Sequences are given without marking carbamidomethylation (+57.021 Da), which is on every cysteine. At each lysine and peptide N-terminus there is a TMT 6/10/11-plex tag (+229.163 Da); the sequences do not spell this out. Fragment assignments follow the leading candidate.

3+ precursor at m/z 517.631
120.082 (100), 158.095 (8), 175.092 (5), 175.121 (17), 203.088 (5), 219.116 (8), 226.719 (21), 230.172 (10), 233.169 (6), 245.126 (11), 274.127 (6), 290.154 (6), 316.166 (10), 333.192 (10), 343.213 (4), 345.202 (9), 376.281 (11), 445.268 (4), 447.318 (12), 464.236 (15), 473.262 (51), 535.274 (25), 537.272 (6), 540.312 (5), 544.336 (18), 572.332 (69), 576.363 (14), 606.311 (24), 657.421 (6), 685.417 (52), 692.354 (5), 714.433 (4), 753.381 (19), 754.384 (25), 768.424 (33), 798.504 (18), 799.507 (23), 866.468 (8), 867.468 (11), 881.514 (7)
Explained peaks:
* 120.082 = immonium F
* 158.095 = y1-NH3
* 175.092 = AM-CO internal
* 175.121 = y1
* 203.088 = AM internal
* 219.116 = FA internal
* 230.172 = tag ion
* 245.126 = y2-NH3
* 274.127 = AAM internal
* 290.154 = FAA internal
* 316.166 = y3-NH3
* 333.192 = y3
* 345.202 = b1
* 445.268 = a2
* 464.236 = y4
* 473.262 = b2
* 535.274 = y5
* 544.336 = a3
* 572.332 = b3
* 606.311 = y6
* 657.421 = a4
* 685.417 = b4
* 753.381 = y7
* 798.504 = b5
* 866.468 = y8
Peptide: DQVLLFAAMASR [99%]
Chemical formula: C66[13C]4H116N17[15N]O19S; Cleavages seen: 10 of 11; Neutral mass: 1549.871 Da

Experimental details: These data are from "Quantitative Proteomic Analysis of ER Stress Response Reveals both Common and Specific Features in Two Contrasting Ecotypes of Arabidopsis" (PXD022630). In terms of species, the sample is from Arabidopsis thaliana. Sample conditions: material: whole seedlings. The digestion used trypsin. MS/MS on Q Exactive, fragmentation by HCD.